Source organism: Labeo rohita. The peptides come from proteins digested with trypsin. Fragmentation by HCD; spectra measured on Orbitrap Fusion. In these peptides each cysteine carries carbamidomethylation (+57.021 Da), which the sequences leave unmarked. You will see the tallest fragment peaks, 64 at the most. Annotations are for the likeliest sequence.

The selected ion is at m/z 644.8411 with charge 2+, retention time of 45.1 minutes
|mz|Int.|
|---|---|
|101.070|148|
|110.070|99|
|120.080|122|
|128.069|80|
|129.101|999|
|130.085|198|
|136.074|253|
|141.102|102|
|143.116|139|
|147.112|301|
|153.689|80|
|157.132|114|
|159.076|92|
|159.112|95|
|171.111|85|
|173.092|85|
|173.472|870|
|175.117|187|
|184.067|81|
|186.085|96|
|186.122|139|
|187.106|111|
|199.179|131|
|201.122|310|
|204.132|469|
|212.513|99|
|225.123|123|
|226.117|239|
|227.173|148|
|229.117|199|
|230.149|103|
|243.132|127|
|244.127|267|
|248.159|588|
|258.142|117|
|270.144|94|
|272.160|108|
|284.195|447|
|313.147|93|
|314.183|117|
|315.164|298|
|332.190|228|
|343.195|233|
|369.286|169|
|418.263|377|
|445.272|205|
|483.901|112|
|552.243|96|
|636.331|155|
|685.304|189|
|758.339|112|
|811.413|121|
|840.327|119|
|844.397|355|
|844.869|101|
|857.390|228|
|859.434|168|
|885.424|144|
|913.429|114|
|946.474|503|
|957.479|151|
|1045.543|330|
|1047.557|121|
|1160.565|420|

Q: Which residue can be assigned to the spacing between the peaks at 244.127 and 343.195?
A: Measured gap 99.068 versus residue mass 99.068: a match to valine (V).

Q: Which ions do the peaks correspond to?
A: y1-18 at 129.101; y9 at 946.474; y2 at 204.132; y11 at 1160.565; b8 at 844.397; y10 at 1045.543; y1 at 147.112; y3-17 at 315.164; b2 at 244.127; b2-18 at 226.117; b3 at 343.195; y3 at 332.190; y4 at 445.272; y1-17 at 130.085; b9 at 957.479; Q immonium at 101.070; y2-18 at 186.122; int VSA at 258.142; y2-17 at 187.106

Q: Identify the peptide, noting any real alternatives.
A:
1) KDVSADDLLQGK, secure

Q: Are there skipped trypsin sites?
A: Total missed: 1 (after K1).

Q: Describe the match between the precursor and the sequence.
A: The m/z should be 644.8408 in theory, so the error is +0.5 ppm.